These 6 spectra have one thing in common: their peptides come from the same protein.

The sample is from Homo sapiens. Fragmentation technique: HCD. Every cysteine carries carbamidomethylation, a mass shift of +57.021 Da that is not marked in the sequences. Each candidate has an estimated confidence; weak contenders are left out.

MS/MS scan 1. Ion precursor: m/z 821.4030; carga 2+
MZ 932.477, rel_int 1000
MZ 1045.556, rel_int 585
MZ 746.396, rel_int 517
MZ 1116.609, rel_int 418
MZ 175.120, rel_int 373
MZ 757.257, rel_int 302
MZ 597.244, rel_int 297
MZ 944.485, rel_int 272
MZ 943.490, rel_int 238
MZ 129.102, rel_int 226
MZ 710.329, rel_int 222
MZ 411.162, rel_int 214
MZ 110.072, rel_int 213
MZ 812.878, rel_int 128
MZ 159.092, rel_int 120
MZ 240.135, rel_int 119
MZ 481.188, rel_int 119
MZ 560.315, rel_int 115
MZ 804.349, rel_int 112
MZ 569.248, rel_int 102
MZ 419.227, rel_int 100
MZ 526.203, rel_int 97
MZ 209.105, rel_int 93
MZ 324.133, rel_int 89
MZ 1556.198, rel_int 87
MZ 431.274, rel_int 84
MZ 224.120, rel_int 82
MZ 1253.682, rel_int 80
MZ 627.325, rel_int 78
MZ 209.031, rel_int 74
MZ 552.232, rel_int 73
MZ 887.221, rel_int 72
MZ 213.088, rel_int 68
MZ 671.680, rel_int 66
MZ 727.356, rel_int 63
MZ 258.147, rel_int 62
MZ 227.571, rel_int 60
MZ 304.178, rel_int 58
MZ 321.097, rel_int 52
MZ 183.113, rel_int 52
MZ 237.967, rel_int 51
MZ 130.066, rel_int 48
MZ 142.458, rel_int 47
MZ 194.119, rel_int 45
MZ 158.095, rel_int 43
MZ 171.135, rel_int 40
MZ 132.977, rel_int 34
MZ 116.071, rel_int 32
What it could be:
1. WSDHAIWWEQKR - 99%
Fragment assignments: 932.48 y6; 1045.56 y7; 746.40 y5; 1116.61 y8; 175.12 y1; 597.24 b5; 710.33 b6; 411.16 SDHA internal; 110.07 imm H; 812.88 p-NH3++; 159.09 imm W; 560.32 y4; 569.25 a5; 526.20 b4; 209.11 HA internal; 324.13 DHA internal; 431.27 y3; 627.33 y9++; 158.10 y1-NH3

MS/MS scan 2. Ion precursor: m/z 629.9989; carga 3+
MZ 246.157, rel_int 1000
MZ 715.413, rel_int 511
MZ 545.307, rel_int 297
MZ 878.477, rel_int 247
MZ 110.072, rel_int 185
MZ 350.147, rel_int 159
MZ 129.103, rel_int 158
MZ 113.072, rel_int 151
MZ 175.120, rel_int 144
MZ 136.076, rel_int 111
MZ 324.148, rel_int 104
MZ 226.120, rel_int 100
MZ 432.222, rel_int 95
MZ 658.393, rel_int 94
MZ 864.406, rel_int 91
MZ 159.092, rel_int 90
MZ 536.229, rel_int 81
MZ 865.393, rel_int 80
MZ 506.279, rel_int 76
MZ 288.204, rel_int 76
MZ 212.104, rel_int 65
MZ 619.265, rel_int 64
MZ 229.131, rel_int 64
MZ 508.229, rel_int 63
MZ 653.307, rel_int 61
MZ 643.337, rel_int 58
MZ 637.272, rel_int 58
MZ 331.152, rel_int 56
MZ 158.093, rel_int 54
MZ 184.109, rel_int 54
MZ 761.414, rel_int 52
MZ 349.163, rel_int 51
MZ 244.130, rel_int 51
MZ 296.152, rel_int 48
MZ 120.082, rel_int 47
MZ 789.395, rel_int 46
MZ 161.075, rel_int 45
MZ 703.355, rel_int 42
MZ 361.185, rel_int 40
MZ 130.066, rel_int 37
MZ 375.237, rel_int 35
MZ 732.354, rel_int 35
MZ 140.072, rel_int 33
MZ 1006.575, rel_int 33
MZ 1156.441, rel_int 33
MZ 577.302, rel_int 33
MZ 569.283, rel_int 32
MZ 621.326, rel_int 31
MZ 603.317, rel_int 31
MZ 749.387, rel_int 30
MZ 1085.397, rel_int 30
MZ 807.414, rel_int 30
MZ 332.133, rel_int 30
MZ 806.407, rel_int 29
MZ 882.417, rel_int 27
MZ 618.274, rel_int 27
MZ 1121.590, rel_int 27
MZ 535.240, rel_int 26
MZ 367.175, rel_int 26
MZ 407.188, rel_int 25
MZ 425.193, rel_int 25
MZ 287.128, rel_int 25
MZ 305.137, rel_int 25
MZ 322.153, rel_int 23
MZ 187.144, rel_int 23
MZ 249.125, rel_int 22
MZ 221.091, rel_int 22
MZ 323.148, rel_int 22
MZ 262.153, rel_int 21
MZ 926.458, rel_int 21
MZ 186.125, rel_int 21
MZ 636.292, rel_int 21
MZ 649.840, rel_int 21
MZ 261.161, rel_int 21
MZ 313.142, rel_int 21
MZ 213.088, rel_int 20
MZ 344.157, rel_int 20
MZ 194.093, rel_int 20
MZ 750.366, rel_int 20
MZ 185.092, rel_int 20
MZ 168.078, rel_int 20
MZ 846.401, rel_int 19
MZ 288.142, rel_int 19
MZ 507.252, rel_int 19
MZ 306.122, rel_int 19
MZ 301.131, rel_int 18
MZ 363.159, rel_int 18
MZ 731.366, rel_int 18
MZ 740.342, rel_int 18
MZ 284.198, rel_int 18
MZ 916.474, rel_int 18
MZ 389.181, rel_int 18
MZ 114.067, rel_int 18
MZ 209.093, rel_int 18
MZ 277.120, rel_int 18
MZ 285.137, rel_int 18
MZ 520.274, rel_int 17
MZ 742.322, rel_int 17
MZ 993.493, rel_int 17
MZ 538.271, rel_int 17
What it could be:
1. QTHWTLDKYGILADAR - 99%
Fragment assignments: 246.16 y2; 715.41 y7; 545.31 y5; 878.48 y8; 110.07 imm H; 350.15 b3-NH3; 175.12 y1; 136.08 imm Y; 324.15 HW internal; 432.22 y4; 658.39 y6; 864.41 b7-H2O; 159.09 imm W; 536.23 b4-NH3; 865.39 b7-NH3; 212.10 b2-H2O; 229.13 y2-NH3; 637.27 b5-NH3; 158.09 y1-NH3; 761.41 y13++; 349.16 b3-H2O; 244.13 DK internal; 296.15 HW-CO internal; 361.19 y3; 1006.58 y9; 882.42 b7; 535.24 b4-H2O; 367.18 b3; 407.19 THW-H2O internal; 425.19 THW internal; 221.09 YG internal; 636.29 b5-H2O; 213.09 b2-NH3; 344.16 y3-NH3; 750.37 b6-NH3; 284.20 GIL internal; 993.49 b8-NH3

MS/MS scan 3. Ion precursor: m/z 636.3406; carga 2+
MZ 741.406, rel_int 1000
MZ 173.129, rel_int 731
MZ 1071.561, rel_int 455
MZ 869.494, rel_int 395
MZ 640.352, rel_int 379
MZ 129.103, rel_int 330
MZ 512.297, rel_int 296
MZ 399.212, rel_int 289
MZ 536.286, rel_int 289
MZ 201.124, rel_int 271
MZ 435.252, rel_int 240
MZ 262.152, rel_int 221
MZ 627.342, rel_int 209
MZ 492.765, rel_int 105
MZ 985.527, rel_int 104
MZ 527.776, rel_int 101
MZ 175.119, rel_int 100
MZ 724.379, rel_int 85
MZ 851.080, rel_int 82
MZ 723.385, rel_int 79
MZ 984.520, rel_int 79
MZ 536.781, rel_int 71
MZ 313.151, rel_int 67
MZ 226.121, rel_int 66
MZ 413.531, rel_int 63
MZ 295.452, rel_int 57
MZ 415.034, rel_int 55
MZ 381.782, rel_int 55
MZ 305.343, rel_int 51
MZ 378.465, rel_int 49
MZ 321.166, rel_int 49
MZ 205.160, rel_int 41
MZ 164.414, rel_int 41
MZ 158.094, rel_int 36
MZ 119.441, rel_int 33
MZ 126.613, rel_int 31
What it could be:
1. SLSDKTQLHSR - 99%
Fragment assignments: 741.41 y6; 173.13 a2; 1071.56 y9; 869.49 y7; 640.35 y5; 512.30 y4; 399.21 y3; 536.29 y9++; 201.12 b2; 435.25 y7++; 262.15 y2; 627.34 p-H2O++; 492.77 y8++; 527.78 y9-NH3++; 175.12 y1; 724.38 y6-NH3; 723.39 y6-H2O; 984.52 y8; 158.09 y1-NH3

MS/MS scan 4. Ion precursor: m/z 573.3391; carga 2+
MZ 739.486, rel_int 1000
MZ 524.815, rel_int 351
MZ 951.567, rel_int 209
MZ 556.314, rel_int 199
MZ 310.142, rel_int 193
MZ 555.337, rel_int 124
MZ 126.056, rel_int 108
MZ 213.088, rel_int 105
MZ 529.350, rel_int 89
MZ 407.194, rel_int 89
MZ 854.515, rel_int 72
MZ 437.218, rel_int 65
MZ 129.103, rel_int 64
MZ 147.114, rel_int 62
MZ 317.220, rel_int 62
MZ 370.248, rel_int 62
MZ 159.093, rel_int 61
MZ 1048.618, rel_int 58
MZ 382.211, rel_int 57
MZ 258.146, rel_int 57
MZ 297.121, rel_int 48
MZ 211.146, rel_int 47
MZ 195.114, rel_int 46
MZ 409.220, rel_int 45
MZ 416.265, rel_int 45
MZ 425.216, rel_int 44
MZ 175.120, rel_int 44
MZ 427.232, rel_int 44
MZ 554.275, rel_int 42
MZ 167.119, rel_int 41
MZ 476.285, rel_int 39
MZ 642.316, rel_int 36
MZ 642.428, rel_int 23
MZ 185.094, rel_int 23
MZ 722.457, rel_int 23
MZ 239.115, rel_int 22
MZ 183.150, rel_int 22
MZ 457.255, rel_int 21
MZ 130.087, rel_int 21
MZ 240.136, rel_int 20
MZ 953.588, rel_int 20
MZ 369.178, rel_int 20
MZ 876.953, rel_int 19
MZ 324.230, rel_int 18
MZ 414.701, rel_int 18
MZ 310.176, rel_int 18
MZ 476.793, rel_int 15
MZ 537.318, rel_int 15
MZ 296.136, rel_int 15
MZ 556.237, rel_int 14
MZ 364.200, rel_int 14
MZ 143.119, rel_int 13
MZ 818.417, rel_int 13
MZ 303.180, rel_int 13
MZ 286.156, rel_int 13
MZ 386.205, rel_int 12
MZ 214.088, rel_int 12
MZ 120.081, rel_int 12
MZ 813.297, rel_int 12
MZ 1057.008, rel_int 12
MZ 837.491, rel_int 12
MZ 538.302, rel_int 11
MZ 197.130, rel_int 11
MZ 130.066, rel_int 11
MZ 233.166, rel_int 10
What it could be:
1. PPPDPLLLQR - 99%
Fragment assignments: 739.49 y6; 524.82 y9++; 951.57 y8; 310.14 PPD internal; 213.09 PD internal; 529.35 y4; 407.19 b4; 854.52 y7; 370.25 y6++; 1048.62 y9; 211.15 PL internal; 195.11 b2; 416.27 y3; 175.12 y1; 167.12 a2; 476.29 y8++; 642.43 y5; 185.09 PD-CO internal; 722.46 y6-NH3; 183.15 PL-CO internal; 324.23 PLL internal; 303.18 y2; 286.16 y2-NH3; 837.49 y7-NH3

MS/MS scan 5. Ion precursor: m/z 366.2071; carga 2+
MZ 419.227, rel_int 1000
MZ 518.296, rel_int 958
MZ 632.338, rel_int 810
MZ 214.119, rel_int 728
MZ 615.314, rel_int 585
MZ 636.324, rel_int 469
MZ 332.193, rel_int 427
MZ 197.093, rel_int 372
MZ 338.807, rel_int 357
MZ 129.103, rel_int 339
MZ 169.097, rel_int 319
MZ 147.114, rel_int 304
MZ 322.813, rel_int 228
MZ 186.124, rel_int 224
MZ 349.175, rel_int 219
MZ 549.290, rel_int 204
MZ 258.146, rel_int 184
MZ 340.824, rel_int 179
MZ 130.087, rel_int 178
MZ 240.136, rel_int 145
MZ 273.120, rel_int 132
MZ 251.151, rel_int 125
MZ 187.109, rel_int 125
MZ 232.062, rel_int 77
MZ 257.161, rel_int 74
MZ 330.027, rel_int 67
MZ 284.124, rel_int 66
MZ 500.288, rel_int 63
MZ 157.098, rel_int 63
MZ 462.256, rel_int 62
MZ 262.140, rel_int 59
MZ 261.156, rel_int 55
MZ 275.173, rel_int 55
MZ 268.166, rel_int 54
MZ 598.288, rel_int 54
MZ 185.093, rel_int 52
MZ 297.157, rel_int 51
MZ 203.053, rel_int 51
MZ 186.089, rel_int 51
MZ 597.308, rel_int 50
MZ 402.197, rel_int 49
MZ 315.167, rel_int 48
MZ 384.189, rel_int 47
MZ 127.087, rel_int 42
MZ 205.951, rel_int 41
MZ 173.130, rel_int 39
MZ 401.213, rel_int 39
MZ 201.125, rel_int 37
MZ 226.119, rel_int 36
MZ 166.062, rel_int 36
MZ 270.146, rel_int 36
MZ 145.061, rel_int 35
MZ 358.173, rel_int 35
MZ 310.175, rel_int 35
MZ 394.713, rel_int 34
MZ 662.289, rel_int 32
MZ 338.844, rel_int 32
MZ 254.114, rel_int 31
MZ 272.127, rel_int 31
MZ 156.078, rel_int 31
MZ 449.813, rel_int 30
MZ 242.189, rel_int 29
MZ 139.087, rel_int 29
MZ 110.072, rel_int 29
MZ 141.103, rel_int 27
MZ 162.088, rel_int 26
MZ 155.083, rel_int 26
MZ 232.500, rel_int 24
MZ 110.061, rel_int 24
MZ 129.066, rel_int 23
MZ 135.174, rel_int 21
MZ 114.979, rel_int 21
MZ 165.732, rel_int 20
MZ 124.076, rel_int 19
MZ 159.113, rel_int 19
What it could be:
1. VNVSGQK - 99%
Fragment assignments: 419.23 y4; 518.30 y5; 632.34 y6; 214.12 b2; 615.31 y6-NH3; 332.19 y3; 197.09 b2-NH3; 129.10 y1-H2O; 169.10 VS-H2O internal; 147.11 y1; 186.12 a2; 258.15 y2-NH3; 130.09 y1-NH3; 273.12 SGQ internal; 187.11 VS internal; 257.16 y2-H2O; 500.29 y5-H2O; 275.17 y2; 186.09 GQ internal; 402.20 y4-NH3; 315.17 y3-NH3; 401.21 y4-H2O; 145.06 SG internal; 358.17 NVSG internal; 159.11 VS-CO internal

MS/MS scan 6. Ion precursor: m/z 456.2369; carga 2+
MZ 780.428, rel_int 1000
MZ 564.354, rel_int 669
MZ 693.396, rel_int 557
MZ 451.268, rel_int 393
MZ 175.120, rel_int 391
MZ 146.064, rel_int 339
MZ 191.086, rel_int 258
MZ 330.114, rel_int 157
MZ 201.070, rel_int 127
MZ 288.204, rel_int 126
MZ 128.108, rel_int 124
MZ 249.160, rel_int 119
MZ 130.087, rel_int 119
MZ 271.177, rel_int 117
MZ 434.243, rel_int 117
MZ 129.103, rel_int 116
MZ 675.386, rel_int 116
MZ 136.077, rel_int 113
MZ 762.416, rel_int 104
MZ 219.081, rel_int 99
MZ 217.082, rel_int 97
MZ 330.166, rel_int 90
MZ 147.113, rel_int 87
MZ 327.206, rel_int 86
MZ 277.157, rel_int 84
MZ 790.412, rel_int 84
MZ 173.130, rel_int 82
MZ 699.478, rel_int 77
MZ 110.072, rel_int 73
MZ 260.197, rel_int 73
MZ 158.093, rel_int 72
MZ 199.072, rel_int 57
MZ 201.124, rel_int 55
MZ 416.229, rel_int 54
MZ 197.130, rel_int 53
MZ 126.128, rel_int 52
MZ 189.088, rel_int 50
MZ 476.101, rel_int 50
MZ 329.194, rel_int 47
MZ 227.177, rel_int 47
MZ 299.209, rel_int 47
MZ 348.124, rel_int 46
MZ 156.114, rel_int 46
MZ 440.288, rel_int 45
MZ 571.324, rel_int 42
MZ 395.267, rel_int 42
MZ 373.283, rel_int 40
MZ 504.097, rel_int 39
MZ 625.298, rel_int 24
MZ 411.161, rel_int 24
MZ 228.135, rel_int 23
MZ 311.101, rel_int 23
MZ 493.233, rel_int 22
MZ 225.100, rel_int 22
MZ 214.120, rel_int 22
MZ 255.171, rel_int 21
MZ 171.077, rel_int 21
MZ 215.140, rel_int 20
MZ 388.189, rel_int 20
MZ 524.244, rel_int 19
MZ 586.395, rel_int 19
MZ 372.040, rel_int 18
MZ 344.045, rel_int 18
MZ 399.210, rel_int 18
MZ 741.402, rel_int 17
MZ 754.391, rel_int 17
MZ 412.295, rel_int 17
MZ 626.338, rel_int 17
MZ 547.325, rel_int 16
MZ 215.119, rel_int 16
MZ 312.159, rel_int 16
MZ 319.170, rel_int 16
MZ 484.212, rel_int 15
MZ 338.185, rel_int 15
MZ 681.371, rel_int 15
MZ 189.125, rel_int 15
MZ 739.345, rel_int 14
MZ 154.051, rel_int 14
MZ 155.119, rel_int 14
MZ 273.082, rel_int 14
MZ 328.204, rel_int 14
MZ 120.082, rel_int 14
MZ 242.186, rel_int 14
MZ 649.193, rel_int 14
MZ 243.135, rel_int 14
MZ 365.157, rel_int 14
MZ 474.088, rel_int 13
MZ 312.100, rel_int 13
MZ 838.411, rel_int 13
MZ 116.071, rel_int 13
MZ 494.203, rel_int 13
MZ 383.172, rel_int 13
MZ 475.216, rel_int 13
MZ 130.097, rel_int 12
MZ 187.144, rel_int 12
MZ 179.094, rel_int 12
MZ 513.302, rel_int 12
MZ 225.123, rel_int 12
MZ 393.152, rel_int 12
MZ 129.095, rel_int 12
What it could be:
1. MSEIYLR - 99%
Fragment assignments: 780.43 y6; 564.35 y4; 693.40 y5; 451.27 y3; 175.12 y1; 191.09 a2; 330.11 b3-H2O; 201.07 b2-H2O; 288.20 y2; 249.16 IY-CO internal; 271.18 y2-NH3; 434.24 y3-NH3; 675.39 y5-H2O; 136.08 imm Y; 762.42 y6-H2O; 219.08 b2; 217.08 SE internal; 330.17 SEI internal; 277.16 IY internal; 158.09 y1-NH3; 199.07 SE-H2O internal; 189.09 SE-CO internal; 348.12 b3; 493.23 SEIY internal; 215.14 EI-CO internal; 547.33 y4-NH3; 312.16 SEI-H2O internal; 243.14 EI internal; 225.12 EI-H2O internal

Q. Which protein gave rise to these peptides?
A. Fermitin family homolog 3 (FERMT3, Q86UX7).

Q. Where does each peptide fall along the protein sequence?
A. WSDHAIWWEQKR (59-70), QTHWTLDKYGILADAR (75-90), PPPDPLLLQR (203-212), SLSDKTQLHSR (218-228), VNVSGQK (413-419), MSEIYLR (432-438).

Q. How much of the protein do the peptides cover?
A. 63 of 667 residues; coverage 9%.